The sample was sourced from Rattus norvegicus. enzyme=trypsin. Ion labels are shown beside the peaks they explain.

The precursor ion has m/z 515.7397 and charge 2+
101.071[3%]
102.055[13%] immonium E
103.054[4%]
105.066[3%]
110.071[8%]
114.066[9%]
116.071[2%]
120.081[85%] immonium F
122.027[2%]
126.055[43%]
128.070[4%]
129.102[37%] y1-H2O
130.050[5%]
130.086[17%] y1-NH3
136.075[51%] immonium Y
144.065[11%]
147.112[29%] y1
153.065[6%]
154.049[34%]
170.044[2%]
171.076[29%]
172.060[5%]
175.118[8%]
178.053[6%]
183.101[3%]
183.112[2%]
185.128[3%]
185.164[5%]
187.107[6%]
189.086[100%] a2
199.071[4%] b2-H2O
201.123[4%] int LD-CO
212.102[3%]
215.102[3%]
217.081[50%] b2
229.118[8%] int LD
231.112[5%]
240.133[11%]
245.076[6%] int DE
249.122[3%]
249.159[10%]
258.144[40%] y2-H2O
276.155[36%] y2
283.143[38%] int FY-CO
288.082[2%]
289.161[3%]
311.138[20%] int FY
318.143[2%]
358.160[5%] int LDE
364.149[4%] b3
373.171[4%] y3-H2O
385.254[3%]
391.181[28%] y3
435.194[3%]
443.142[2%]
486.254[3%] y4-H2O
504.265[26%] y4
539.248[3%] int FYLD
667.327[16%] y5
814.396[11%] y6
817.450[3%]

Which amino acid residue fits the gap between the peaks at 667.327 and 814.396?
Difference 147.069, in line with phenylalanine (F) (residue mass 147.068).

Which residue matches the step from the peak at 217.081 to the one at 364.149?
The interval measures 147.068 and matches phenylalanine (F), residue mass 147.068.

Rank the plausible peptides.
  SEFYLDEK (firm, 99%)